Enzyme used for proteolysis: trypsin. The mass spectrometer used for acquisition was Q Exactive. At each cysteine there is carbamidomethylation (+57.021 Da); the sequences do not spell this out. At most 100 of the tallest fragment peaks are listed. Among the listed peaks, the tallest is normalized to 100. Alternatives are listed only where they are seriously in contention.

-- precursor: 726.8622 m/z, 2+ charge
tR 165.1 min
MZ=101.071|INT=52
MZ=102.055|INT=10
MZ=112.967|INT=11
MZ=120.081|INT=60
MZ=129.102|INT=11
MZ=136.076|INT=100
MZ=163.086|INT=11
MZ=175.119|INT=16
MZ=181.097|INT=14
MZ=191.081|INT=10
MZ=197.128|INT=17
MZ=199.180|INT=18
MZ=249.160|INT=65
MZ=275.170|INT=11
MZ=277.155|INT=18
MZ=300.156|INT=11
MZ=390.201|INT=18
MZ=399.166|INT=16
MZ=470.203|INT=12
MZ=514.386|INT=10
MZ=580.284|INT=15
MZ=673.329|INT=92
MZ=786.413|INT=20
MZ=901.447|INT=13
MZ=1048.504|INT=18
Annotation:
- 275.170: y(3) +AGK
- 390.201: y(4) +D
- 673.329: y(6) +PW
- 786.413: y(7) +L
- 901.447: y(8) +D
- 1048.504: y(9) +F
- 277.155: b(2) +LY
- 129.102: y(1)-H2O
- 580.284: y(10)-NH3++
- 249.160: a(2)
- 399.166: int. PWD
- 470.203: int. PWDA
- 101.071: Imm-Q
- 120.081: Imm-F
- 136.076: Imm-Y
Top candidate: LYQFDLPWDAGK (high, 99%)
Elemental formula: C70H97N15O19 | Calculated mass: 1451.7085 Da | Precursor error: +0.9 ppm | Backbone bonds with an ion: 7 of 11 | Measured neutral mass: 1451.710 Da